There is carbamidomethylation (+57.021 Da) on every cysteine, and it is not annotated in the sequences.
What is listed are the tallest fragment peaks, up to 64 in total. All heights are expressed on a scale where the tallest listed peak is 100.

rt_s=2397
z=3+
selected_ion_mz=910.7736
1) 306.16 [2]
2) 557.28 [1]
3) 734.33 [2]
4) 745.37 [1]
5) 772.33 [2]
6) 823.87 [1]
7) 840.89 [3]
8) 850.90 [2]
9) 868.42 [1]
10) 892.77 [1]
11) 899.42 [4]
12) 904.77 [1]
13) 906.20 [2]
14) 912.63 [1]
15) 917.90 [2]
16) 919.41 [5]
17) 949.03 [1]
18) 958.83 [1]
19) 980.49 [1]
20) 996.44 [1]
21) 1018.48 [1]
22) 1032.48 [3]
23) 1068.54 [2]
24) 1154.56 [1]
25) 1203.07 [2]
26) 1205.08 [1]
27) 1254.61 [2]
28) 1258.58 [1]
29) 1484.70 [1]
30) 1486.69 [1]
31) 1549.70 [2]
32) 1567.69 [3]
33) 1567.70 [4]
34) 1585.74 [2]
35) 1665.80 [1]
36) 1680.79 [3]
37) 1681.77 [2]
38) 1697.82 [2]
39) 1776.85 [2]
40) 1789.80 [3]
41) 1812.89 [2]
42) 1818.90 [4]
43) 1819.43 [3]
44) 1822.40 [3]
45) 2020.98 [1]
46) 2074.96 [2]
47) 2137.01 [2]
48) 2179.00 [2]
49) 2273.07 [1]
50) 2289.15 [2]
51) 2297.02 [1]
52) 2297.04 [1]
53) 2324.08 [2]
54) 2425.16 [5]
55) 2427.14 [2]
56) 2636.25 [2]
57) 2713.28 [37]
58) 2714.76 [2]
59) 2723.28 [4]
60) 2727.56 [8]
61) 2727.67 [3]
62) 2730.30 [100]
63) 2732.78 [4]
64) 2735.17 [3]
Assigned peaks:
| m/z | ion |
|---|---|
| 306.16 | y2 |
| 557.28 | b9++ |
| 734.33 | b12-NH3++ |
| 772.33 | y6 |
| 840.89 | b14-H2O++ |
| 904.77 | parent-H2O+++ |
| 919.41 | y7 |
| 1032.48 | y8 |
| 1484.70 | b12 |
| 1567.70 | b13-H2O |
| 1585.74 | b13 |
| 1680.79 | b14-H2O |
| 1681.77 | b14-NH3 |
| 2020.98 | y16 |
| 2273.07 | y18 |
| 2425.16 | b20 |
| 2730.30 | parent |
Sequence: QSIEHDKQFENQTLIFDVHDMR [90%]
Mods: none
Elemental formula: C118H180N34O39S
Matched intensity: 50%
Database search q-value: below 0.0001
Observed mass: 2729.299 Da
Residues the ladder does not order: Q1-E4, H5-D6, K7-F9, E10-Q12, D17-D20, M21-R22

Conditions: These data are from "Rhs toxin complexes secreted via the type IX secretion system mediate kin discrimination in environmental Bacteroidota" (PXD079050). The specimen is from Chryseobacterium nematophagum. The study asks how Rhs toxin complexes (RtnA, RtnB, RtnC) of Chryseobacterium nematophagum are secreted and whether secretion depends on the type IX secretion system. Culture supernatant proteins (secretomes) from wild type and a T9SS mutant were compared by label-free proteomics, three replicates each. The sample: material: culture supernatant (secreted proteins); time: overnight culture; extract: TCA precipitation. Digestion: trypsin. The experiment used timsTOF HT as its mass spectrometer.